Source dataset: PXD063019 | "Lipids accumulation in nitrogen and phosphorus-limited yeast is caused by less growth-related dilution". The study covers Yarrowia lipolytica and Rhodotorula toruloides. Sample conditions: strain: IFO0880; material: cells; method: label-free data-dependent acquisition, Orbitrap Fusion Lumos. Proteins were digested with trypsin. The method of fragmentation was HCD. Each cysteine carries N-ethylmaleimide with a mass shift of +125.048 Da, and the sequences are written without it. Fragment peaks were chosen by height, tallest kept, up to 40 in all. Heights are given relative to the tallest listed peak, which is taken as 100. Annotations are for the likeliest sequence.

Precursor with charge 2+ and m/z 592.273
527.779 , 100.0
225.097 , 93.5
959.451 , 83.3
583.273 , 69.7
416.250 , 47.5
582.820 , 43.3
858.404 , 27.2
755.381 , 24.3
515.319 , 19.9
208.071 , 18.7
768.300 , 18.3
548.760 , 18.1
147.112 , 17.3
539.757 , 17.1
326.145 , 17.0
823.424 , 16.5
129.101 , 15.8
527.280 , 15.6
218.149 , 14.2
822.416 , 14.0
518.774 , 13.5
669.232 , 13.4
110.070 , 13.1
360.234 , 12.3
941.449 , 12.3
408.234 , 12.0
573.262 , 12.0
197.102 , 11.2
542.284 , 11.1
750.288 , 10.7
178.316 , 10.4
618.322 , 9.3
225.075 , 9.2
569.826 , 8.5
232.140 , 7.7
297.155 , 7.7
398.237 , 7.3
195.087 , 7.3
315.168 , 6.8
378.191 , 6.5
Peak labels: 110.070: imm. H | 129.101: y1-H2O | 147.112: y1 | 197.102: a2 | 218.149: y2 | 225.097: b2 | 326.145: b3 | 398.237: y4-H2O | 416.250: y4 | 515.319: y5 | 539.757: y9-H2O²⁺ | 548.760: y9²⁺ | 583.273: p-H2O²⁺ | 669.232: b5 | 750.288: b6-H2O | 768.300: b6 | 858.404: y7 | 941.449: y8-H2O | 959.451: y8
Proposed peptides:
- SHTCDVPTAK (99%)
Modified residues: only the fixed ones
Elemental formula: C49H78N14O18S
Calculated monoisotopic mass: 1182.5339 Da
Intensity explained: 59%
Cleavages seen: 7 of 9
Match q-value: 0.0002
Neutral mass: 1182.531 Da
Residues the ladder does not order: C4-D5, P7-T8